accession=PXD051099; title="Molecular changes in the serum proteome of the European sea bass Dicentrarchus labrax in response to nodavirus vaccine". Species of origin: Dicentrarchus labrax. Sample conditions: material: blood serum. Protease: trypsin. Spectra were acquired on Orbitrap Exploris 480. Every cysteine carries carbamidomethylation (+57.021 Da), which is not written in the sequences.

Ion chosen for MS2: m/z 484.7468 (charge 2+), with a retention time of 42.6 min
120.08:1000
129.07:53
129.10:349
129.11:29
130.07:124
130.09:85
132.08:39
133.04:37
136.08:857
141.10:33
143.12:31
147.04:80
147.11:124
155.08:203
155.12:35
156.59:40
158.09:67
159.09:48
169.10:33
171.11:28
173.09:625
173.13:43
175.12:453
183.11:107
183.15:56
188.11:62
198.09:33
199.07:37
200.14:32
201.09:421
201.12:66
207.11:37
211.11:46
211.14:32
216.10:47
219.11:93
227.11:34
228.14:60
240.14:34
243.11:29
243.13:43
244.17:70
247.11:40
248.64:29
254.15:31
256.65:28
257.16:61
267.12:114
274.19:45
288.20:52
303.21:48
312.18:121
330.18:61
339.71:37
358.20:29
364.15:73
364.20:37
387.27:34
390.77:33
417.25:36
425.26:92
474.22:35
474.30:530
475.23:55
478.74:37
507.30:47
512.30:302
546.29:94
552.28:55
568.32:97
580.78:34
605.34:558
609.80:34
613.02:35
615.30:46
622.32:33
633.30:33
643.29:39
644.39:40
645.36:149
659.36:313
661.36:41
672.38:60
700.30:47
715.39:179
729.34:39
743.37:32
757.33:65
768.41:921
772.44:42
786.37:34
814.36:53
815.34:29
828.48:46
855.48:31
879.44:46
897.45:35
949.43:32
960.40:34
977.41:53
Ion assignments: y1 +R at 175.12 | y2 +V at 274.19 | y3 +I at 387.27 | y4 +S at 474.30 | y5 +M at 605.34 | y6 +Y at 768.41 | y7 +E at 897.45 | b2 +AE at 201.09 | b3 +Y at 364.15 | y1-NH3 at 158.09 | y2-NH3 at 257.16 | y7-H2O at 879.44 | a2 at 173.09 | int(SI-CO) at 173.13 | int(SI-H2O) at 183.11 | int(SI) at 201.12 | R immonium at 129.11 | Y immonium at 136.08
Sequence: AEYMSIVR, 99%
Mods: none
Formula: C42H69N11O13S
Monoisotopic mass: 967.4797 Da
Share of listed intensity explained: 45%
Bond coverage: 7 of 7
Specificity: one end was not made by the enzyme
Residues whose order the peaks leave open: none